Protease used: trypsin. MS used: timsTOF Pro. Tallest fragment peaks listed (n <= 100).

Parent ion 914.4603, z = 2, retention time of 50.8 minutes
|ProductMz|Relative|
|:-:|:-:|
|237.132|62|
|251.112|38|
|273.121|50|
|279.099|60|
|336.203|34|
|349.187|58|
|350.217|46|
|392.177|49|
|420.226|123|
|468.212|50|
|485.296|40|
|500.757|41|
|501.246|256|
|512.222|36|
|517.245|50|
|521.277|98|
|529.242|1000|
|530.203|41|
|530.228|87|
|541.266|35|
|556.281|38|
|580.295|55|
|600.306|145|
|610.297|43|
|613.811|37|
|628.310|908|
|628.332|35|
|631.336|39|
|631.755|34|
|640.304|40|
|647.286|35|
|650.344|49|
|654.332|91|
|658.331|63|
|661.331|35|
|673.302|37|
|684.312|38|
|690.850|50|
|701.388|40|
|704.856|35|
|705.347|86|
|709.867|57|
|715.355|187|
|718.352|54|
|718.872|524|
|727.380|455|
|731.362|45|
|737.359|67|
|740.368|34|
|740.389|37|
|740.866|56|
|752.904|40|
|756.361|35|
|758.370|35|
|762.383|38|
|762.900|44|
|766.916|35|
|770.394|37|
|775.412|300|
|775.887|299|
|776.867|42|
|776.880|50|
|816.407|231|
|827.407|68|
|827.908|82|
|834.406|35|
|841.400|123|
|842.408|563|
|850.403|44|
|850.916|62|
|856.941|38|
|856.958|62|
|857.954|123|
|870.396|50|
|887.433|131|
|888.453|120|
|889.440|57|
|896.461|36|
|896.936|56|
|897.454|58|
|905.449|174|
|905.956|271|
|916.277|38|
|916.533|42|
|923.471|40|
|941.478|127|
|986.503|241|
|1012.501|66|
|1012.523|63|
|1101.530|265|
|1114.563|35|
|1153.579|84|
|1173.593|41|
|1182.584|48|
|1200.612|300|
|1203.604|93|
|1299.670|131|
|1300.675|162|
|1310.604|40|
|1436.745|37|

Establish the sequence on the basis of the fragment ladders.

The precursor has m/z 914.4603 and charge 2+, which gives a neutral mass of 1826.906 Da.

For the y series, read from the C-terminus and start from water plus a proton (19.018):
y? 349.187: +330.169 = unidentified residues
y? 420.226: +71.039 = A
y? 521.277: +101.051 = T
y? 658.331: +137.054 = H
y? 715.355: +57.024 = G
y? 816.407: +101.052 = T
y? 887.433: +71.026 = A
y? 986.503: +99.070 = V
y? 1101.530: +115.027 = D
y? 1200.612: +99.082 = V
y? 1299.670: +99.058 = V
y? 1436.745: +137.075 = H
The last y ion falls 391.17 short of MH+, which corresponds to unidentified residues

b ladder (N-terminus first), start = proton (1.007):
b2 279.099: +278.092 = tentatively D + Y, or F + M, or M + M(+15.99), order unknown
b3 392.177: +113.078 = L/I
b4 529.242: +137.065 = H
b5 628.310: +99.068 = V
b6 727.380: +99.070 = V
b7 842.408: +115.028 = D
b8 941.478: +99.070 = V
b9 1012.501: +71.023 = A

So far the sequence reads [gap 278.092]LHVVDVATGHTA[gap 330.169], with masses in place of the unread parts. Mass does not tell L from I, so L stands for either.

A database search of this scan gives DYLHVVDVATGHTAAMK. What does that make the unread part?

The gap of 278.092 is DY, calculated 278.090.
The gap of 330.169 is AMK, calculated 330.173.
The whole peptide comes to 1826.899 Da, against 1826.906 measured.

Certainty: confident, 99%
Labelled peaks:
349.187  y3+
420.226  y4+
521.277  y5+
658.331  y6+
715.355  y7+
816.407  y8+
887.433  y9+
986.503  y10+
1101.530  y11+
1200.612  y12+
1299.670  y13+
650.344  y13++
1436.745  y14+
718.872  y14++
775.412  y15++
856.941  y16++
279.099  b2+
392.177  b3+
529.242  b4+
628.310  b5+
727.380  b6+
842.408  b7+
941.478  b8+
1012.501  b9+
654.332  b12++
704.856  b13++
740.368  b14++
775.887  b15++
841.400  b16++
1182.584  y12-H2O+
709.867  y14-H2O++
610.297  b5-H2O+
923.471  b8-H2O+
731.362  b14-H2O++
501.246  a4+
905.449  parent-H2O++
905.956  parent-NH3++
336.203  internal HVV
350.217  internal LHV
740.866  b14++ M+1
1300.675  y13+ M+1